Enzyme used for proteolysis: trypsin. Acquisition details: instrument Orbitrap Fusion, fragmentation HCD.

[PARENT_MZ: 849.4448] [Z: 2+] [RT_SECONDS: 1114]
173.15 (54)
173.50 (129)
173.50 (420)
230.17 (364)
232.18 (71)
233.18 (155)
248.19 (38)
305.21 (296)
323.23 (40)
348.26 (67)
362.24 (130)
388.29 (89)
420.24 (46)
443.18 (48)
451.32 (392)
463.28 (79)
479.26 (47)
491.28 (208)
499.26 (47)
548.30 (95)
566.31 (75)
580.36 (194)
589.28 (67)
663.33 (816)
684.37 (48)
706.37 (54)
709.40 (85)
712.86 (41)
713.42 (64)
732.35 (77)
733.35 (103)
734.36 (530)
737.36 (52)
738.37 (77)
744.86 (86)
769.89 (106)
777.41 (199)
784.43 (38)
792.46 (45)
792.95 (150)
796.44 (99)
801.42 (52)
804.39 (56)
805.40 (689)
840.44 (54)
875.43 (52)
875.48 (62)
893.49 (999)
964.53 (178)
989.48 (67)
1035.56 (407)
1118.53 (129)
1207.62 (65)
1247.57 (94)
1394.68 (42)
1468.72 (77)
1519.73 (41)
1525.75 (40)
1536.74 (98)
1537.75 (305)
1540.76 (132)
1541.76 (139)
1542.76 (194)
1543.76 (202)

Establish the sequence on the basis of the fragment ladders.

Precursor m/z = 849.4448, charge = 2+, neutral mass = 1696.875 Da.

Beginning at water plus a proton (19.018), read the y ions from the C-terminus:
y1 451.32: +432.30 = K(+304.21)
y2 580.36: +129.04 = E
y3 709.40: +129.04 = E
y4 796.44: +87.04 = S
y5 893.49: +97.05 = P
y6 964.53: +71.04 = A
y7 1035.56: +71.03 = A
y9 1207.62: +172.06 = possibly D + G (order not shown)
What remains between the final y ion and the whole peptide (MH+)? 490.26 = possibly A + D, or E + G, after taking off the terminal +304.21 (order not shown)

The b series is read from the N-terminus and starts from a proton (1.007):
b1 362.24: +361.23 = G with the terminal +304.21
b2 491.28: +129.04 = E
b3 548.30: +57.02 = G
b4 663.33: +115.03 = D
b5 734.36: +71.03 = A
b6 805.40: +71.04 = A
b8 989.48: +184.08 = possibly P + S (order not shown)
b9 1118.53: +129.05 = E
b10 1247.57: +129.04 = E
MH+ minus water minus the last b ion: 432.30 = K(+304.21)

Calculated mass 1696.876 Da; matched peptide (tmtpro)-GEGDAAPSEEK(tmtpro).

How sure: high
Identified fragments: {"whole tag": 305.21, "b1+": 362.24, "PSEE internal": 443.18, "y1+": 451.32, "a2+": 463.28, "b2+": 491.28, "b3+": 548.30, "y2+": 580.36, "b4+": 663.33, "a5+": 706.37, "y3+": 709.40, "b5+": 734.36, "a6+": 777.41, "y4+": 796.44, "b6+": 805.40, "prec-H2O++": 840.44, "y5-H2O+": 875.48, "y5+": 893.49, "y6+": 964.53, "b8+": 989.48, "y7+": 1035.56, "b9+": 1118.53, "y9+": 1207.62, "b10+": 1247.57}